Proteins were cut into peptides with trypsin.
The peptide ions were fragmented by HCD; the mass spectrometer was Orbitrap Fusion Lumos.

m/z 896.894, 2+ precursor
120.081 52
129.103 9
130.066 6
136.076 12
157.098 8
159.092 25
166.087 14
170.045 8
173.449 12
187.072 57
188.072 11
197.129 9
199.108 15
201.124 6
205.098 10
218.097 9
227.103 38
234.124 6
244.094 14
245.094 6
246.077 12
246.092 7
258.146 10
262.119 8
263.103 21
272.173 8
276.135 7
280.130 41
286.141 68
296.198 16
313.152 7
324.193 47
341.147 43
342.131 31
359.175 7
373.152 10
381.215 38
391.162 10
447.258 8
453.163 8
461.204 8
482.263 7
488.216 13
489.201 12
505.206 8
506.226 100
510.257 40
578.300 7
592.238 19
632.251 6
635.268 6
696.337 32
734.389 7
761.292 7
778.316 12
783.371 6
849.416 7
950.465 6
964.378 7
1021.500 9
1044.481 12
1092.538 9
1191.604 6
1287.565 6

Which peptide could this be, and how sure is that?
[Gln->pyro-Glu]-QIVGEWSNFNEPENF (high)

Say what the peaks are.
- imm. F, 120.081
- internal-VG-28, 129.103
- internal-VG, 157.098
- imm. W, 159.092
- y1, 166.087
- internal-GE, 187.072
- a2, 197.129
- internal-EP-28, 199.108
- internal-EP, 227.103
- internal-NE, 244.094
- y2-18, 262.119
- y2-17, 263.103
- y2, 280.130
- internal-VGE, 286.141
- a3, 296.198
- b3, 324.193
- internal-NEP, 341.147
- internal-GEW, 373.152
- b4, 381.215
- y3-18, 391.162
- a5, 482.263
- y4-18, 488.216
- y4-17, 489.201
- internal-NFNE, 505.206
- y4, 506.226
- b5, 510.257
- y5, 635.268
- b6, 696.337
- b7, 783.371
- b9, 1044.481
- b11, 1287.565

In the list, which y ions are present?
y1, y2, y4 and y5.

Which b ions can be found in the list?
b3, b4, b5, b6, b7, b9 and b11.

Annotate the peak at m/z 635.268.
The ion observed at m/z 635.268 is y5. It represents the last 5 residues (EPENF), charge 1+.